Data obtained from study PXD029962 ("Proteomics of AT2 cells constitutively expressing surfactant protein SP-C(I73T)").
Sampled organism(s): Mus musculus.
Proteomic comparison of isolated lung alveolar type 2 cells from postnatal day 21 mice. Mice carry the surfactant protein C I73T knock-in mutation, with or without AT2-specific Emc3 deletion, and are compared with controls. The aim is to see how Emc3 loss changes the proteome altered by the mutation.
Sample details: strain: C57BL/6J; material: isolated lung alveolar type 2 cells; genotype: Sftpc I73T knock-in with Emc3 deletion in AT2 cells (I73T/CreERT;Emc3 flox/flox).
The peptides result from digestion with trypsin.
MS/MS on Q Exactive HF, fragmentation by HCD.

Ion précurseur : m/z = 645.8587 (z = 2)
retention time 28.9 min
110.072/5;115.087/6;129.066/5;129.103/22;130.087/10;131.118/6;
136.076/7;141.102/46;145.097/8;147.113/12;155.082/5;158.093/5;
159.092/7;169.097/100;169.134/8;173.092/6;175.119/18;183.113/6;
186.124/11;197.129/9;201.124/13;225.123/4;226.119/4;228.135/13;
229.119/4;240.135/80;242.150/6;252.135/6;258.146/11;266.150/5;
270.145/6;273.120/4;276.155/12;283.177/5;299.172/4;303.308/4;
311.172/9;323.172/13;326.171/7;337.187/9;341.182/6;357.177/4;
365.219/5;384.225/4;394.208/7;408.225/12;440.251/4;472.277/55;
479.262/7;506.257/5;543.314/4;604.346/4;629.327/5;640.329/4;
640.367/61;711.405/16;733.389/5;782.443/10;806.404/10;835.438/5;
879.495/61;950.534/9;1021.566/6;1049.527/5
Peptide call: TAPAAPAAPAPVEK, probability 0.99
Modifications: none
Chemical formula: C58H95N15O18
Monoisotopic mass: 1289.6980 Da
Precursor mass error: +3.8 ppm
Bond coverage: 11 of 13
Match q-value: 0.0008
Protein match: Histone H1.3 (H1-3, P43277)
Taxon: Mus musculus
Cleavage: one end was not made by the enzyme
Peak annotations: 129.103 [y1-H2O], 130.087 [y1-NH3], 145.097 [a2], 147.113 [y1], 155.082 [b2-H2O], 173.092 [b2], 240.135 [int. APA], 242.150 [a3], 252.135 [b3-H2O], 258.146 [y2-H2O], 266.150 [int. PAP], 270.145 [b3], 276.155 [y2], 311.172 [int. APAA], 323.172 [b4-H2O], 326.171 [int. PVE], 337.187 [int. PAAP], 341.182 [b4], 365.219 [int. PAPV], 394.208 [b5-H2O], 408.225 [int. PAAPA], 440.251 [y9 2+], 472.277 [y4], 479.262 [int. PAAPAA], 543.314 [y5], 640.367 [y6], 711.405 [y7], 782.443 [y8], 879.495 [y9], 950.534 [y10], 1021.566 [y11]